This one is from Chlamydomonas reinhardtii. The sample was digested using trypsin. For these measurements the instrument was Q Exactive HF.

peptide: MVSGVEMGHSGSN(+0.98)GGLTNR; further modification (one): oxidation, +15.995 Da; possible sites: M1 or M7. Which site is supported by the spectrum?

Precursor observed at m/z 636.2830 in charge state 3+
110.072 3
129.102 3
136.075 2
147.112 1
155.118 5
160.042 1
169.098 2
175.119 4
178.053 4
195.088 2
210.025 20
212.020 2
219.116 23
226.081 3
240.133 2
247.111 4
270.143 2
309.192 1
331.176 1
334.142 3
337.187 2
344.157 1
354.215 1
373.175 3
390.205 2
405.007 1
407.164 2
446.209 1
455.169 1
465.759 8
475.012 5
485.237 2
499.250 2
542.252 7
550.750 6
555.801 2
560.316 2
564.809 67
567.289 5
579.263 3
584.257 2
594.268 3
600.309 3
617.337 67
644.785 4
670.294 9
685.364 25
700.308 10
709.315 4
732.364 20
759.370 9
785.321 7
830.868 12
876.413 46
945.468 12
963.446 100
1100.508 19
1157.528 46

y13++ at 644.785, y14++ at 709.315 and y17++ at 830.868: consistent with M1, not with M7. The modification resides on M1; written in full, M(+15.99)VSGVEMGHSGSN(+0.98)GGLTNR.

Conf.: very strong
Fragment matches: 110.072 imm(H), 175.119 y1, 195.088 GH internal, 219.116 a2, 247.111 b2, 270.143 b3-CH4SO, 334.142 b3, 390.205 y3, 455.169 EMGH internal, 550.750 y11++, 560.316 y5, 579.263 y12++, 600.309 y6-NH3, 617.337 y6, 644.785 y13++, 700.308 y14-H2O++, 709.315 y14++, 732.364 y7, 830.868 y17++, 876.413 y9, 963.446 y10, 1100.508 y11, 1157.528 y12